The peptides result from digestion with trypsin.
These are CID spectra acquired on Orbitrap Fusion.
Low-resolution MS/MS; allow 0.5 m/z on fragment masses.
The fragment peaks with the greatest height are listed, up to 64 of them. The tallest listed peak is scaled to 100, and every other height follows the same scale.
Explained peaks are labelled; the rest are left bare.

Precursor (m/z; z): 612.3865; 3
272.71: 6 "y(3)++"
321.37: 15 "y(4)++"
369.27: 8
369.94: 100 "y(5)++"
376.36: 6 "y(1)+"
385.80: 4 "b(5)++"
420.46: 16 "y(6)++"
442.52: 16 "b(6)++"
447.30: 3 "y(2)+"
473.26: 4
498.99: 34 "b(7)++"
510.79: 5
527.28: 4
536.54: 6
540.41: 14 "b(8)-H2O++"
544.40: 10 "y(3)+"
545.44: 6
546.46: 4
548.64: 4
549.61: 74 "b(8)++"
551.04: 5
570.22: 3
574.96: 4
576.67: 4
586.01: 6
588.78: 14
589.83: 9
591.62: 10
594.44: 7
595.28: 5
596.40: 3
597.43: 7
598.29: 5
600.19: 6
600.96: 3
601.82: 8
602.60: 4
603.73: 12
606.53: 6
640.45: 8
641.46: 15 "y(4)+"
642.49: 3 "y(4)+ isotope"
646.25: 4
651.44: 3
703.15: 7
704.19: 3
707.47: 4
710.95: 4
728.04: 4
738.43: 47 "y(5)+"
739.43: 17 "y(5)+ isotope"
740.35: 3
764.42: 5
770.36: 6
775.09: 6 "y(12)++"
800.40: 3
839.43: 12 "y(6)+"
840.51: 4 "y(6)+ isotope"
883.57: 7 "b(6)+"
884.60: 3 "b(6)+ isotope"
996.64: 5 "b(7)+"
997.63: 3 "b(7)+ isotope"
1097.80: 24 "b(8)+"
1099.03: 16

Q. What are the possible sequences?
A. [+229.1629]-GK[+42.0106]LEAIITPPPAK[+229.1629]
Confidence in the match: 0.99

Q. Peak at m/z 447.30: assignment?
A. The ion at m/z 447.30 is y(2)+, corresponding to the last 2 residues (AK), charge 1+.